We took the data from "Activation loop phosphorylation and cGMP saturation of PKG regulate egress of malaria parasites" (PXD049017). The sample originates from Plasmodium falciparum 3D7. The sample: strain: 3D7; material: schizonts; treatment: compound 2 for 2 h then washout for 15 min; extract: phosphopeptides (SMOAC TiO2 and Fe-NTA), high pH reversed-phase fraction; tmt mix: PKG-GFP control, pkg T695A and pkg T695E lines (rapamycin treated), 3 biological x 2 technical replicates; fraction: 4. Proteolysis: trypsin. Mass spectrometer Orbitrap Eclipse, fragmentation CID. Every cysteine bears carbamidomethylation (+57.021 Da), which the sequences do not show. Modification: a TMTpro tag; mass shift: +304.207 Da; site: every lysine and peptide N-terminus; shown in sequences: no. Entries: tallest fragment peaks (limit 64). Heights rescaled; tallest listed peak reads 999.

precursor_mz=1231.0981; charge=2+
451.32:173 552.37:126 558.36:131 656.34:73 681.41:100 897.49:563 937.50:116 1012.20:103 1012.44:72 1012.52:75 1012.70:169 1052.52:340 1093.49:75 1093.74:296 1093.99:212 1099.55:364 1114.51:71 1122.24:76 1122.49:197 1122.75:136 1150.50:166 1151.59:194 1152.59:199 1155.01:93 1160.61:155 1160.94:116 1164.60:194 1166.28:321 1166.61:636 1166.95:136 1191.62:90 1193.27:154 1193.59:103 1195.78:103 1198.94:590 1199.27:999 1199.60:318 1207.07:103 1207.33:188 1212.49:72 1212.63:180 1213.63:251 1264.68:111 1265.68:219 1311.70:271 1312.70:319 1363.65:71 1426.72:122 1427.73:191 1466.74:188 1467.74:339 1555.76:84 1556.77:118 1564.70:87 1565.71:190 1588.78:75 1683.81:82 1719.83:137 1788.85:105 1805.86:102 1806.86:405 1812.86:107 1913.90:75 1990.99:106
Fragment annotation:
mz,ion
451.32,y1
552.37,y2
681.41,y3
897.49,y5
1012.52,y6
1099.55,y7
1212.63,y8
1311.70,y9
1426.72,y10
1555.76,y11
1805.86,y13
656.34,b3
1150.50,b7
1564.70,b11
1788.85,y13-NH3
558.36,b3-H3PO4
937.50,b6-H3PO4
1052.52,b7-H3PO4
1151.59,b8-H3PO4
1264.68,b9-H3PO4
1466.74,b11-H3PO4
1152.59,b8-H3PO4 isotope
1213.63,y8 isotope
1312.70,y9 isotope
1427.73,y10 isotope
1556.77,y11 isotope
Assignment: S[+79.9663]AISYEDVLSDSEETK
Confidence in the match: near certain, 99%
Theoretical neutral mass: 2460.1806 Da
Precursor error: +0.4 ppm
Protein: Uncharacterized protein (PF3D7_1315500, Q8IEF9)
Protein positions: 84-99
Species: Plasmodium falciparum
Neutral mass: 2460.182 Da